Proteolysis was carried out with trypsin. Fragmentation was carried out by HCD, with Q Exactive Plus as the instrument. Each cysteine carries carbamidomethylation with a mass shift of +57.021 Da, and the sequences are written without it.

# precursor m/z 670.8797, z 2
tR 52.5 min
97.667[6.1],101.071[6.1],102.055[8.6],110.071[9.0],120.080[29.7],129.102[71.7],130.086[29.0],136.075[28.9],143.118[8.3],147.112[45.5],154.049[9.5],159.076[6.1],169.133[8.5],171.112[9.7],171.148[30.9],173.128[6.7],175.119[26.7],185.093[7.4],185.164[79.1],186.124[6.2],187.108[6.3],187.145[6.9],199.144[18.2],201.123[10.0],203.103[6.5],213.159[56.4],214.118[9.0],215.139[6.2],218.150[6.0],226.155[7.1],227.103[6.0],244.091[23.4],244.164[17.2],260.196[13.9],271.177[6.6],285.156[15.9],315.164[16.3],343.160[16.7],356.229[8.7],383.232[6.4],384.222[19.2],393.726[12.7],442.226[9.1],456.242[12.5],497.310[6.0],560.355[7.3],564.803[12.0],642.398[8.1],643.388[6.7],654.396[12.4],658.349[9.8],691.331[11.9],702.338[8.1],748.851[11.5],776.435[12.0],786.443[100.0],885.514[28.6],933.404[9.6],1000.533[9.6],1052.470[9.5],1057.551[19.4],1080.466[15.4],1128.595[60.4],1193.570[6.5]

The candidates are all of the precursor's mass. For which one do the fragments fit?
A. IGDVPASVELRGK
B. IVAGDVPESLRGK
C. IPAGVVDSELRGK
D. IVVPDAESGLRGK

Option B. Per candidate, the matched b and y ions number 2 for A, 11 for B, 1 for C and 4 for D.

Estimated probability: 99%
Ion assignments: immonium E at 102.055, y(1)-18 at 129.102, y(1)-17 at 130.086, int VA-28 at 143.118, y(1) at 147.112, int VA at 171.112, int SL-28 at 173.128, a(2) at 185.164, y(2)-18 at 186.124, y(2)-17 at 187.108, int SL at 201.123, b(2) at 213.159, int PE at 227.103, int AGD at 244.091, int VAGD at 343.160, y(7)^2 at 393.726, b(5) at 456.242, y(5) at 560.355, y(11)^2 at 564.803, y(7) at 786.443, y(8) at 885.514, y(9) at 1000.533, y(10) at 1057.551, y(11) at 1128.595